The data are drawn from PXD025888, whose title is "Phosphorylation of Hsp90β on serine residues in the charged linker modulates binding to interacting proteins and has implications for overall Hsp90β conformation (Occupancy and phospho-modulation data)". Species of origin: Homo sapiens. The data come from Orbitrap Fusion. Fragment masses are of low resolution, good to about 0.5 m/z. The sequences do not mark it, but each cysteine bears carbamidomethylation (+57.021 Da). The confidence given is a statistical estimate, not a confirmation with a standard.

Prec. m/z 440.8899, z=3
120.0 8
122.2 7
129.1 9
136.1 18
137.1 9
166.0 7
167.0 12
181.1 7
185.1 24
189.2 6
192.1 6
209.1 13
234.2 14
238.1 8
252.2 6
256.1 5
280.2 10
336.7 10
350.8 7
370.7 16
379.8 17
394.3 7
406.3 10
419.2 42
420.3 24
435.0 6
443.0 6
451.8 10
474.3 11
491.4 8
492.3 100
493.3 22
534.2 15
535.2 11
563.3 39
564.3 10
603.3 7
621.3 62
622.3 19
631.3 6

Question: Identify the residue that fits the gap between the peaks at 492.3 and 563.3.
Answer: For a gap of 71.0, the match is alanine (A), with residue mass 71.0.

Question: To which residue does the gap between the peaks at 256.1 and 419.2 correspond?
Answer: The interval measures 163.1 and matches tyrosine (Y), residue mass 163.1.

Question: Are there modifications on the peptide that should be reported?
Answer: Yes, it has a heavy SILAC label on R1 and a heavy SILAC label on R11.

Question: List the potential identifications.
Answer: R(+10)LPDAHSDYAR(+10), confident, 99%

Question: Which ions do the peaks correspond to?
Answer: 136.1 (imm(Y)), 167.0 (y1-H2O+), 185.1 (y1+), 189.2 (b3++), 238.1 (y2-H2O+), 252.2 (a2+), 256.1 (y2+), 280.2 (b2+), 350.8 (b6++), 370.7 (y6-H2O++), 379.8 (y6++ or b10+++), 394.3 (b7++), 406.3 (y7-H2O++), 419.2 (y3+), 435.0 (p-H2O+++), 451.8 (b8++), 474.3 (b4-H2O+), 492.3 (b4+), 493.3 (b4+ isotope), 534.2 (y4+), 563.3 (b5+), 564.3 (b5+ isotope), 603.3 (y5-H2O+), 621.3 (y5+), 622.3 (y5+ isotope)